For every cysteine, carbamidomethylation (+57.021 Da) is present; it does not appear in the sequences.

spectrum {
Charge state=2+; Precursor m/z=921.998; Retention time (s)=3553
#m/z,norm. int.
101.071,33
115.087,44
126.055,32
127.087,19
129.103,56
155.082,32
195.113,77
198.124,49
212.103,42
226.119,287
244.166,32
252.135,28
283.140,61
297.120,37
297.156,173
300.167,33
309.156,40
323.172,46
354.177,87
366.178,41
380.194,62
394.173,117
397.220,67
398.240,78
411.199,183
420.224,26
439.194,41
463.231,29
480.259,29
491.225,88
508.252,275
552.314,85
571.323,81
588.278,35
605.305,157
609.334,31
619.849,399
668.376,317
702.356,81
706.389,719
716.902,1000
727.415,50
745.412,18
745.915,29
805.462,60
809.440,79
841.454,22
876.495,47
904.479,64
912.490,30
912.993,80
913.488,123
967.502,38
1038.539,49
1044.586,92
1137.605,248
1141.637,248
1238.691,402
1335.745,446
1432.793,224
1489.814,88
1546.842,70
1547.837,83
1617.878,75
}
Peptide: PQAGGPPPPPAAVPGPGPGPK (confidence 0.99)
Modified residues: none
Elemental formula: C85H131N23O23
Monoisotopic mass: 1841.9788 Da
Intensity explained: 92%
Protein: Splicing factor, proline- and glutamine-rich (SFPQ, P23246)
Location: 179-199
Order taken from the database: P1-Q2, P10-A11, P16-G17, P18-G19, P20-K21
Peaks accounted for: 716.90: y16++, 706.39: y8, 1335.75: y15, 1238.69: y14, 619.85: y14++, 668.38: y15++, 226.12: b2, 508.25: b6, 1137.61: b13, 1141.64: y13, 1432.79: y16, 411.20: b5, 297.16: b3, 605.31: b7, 913.49: p-NH3++, 394.17: b5-NH3, 1044.59: y12, 491.23: b6-NH3, 1489.81: y17, 354.18: b4, 552.31: y6, 1547.84: y18 13C, 571.32: y13++, 702.36: b8, 912.99: p-H2O++, 809.44: y19++, 398.24: y4, 195.11: internal PP, 1617.88: y19, 1546.84: y18, 283.14: internal AGGP, 805.46: y9, 129.10: y1-H2O, 1038.54: b12, 198.12: a2, 876.50: y10, 212.10: internal GGP, 309.16: internal GGPP, 967.50: b11, 588.28: b7-NH3, 101.07: immonium Q, 244.17: y2, 155.08: internal GP, 609.33: y7, 745.92: y17++ 13C, 463.23: internal PGPGPG, 480.26: a6, 252.14: internal GPP, 127.09: internal GP-CO, 745.41: y17++

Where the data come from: The specimen is from Homo sapiens. The fragmentation method was HCD.